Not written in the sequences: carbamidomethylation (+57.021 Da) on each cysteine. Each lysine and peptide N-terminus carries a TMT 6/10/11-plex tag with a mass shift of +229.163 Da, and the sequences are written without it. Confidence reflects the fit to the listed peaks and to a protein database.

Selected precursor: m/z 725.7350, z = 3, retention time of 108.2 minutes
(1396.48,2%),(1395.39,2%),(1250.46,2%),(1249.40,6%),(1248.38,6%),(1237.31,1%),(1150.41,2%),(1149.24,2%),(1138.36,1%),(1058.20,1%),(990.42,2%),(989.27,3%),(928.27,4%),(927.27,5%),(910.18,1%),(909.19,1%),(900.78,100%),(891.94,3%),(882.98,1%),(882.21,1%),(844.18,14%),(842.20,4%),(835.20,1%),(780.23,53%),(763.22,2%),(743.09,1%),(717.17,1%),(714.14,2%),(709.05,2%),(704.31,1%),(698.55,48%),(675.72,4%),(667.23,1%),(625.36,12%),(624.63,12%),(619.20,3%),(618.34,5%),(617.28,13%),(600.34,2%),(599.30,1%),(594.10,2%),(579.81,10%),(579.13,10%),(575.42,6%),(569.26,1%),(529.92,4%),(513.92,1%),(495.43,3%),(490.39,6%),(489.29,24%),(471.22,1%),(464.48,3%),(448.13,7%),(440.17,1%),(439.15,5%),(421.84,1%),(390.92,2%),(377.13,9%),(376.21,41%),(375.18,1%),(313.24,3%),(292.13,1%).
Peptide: LSPTDVFCVFYQLK
Confidence: near certain
Molecular formula: C97[13C]8H161N19[15N]2O26S
Calculated mass: 2174.1851 Da
Precursor mass error: -0.9 ppm
Matched intensity: 75%
Cleavages seen: 8 of 13
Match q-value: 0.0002
From protein: Proteasome assembly chaperone 1 (Psmg1, Q9JK23)
Position in protein: 115-128
Protein's organism: Mus musculus
Residues whose order the peaks leave open: L1-V6
Annotated peaks: 376.21 -> y1, 489.29 -> y2, 617.28 -> y3, 780.23 -> y4, 927.27 -> y5, 842.20 -> b6, 989.27 -> b7, 495.43 -> b7(2+), 575.42 -> b8(2+), 1248.38 -> b9, 624.63 -> b9(2+), 698.55 -> b10(2+), 844.18 -> b12(2+), 900.78 -> b13(2+), 763.22 -> y4-17, 377.13 -> y1+i, 490.39 -> y2+i, 618.34 -> y3+i, 990.42 -> b7+i

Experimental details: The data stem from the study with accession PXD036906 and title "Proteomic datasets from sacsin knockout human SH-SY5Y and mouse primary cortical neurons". Sample: Mus musculus. enzyme=trypsin. The fragmentation method was CID. MS2 resolution: low (0.5 m/z tolerance).